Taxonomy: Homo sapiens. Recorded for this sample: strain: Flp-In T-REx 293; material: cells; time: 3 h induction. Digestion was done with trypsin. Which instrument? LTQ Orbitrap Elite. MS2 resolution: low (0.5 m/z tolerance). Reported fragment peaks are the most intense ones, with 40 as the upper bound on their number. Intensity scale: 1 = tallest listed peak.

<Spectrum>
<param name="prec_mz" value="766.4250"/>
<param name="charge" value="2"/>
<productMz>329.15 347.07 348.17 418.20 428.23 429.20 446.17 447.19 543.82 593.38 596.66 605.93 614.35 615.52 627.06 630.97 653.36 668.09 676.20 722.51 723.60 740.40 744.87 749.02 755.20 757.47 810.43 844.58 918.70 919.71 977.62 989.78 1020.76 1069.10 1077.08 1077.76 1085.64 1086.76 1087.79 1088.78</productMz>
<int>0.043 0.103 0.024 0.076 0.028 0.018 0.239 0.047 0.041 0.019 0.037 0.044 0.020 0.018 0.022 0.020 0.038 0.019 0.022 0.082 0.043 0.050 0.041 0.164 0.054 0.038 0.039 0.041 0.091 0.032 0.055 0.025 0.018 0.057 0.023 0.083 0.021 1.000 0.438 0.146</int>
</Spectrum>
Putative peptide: MSQVPAPVPLMSLR(+6)
Estimated confidence: high
Modifications: a heavy SILAC label on R14; Elemental formula: C61[13C]6H116N18O18S2; Share of listed intensity explained: 70%; Backbone bonds with an ion: 5 of 13; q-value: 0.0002; Protein match: Serine/arginine repetitive matrix protein 2 (SRRM2, Q9UQ35); Position in protein: 2208-2221; Organism: Homo sapiens; Measured neutral mass: 1530.835 Da
Interpreted peaks: 329.15 [b3-H2O], 347.07 [b3], 418.20 [a4], 428.23 [b4-H2O], 446.17 [b4], 447.19 [b4+i], 543.82 [y10(2+)], 614.35 [b6], 722.51 [y6], 723.60 [y6+i], 757.47 [parent-H2O(2+)], 810.43 [b8], 918.70 [y8], 919.71 [y8+i], 989.78 [y9], 1086.76 [y10], 1087.79 [y10+i]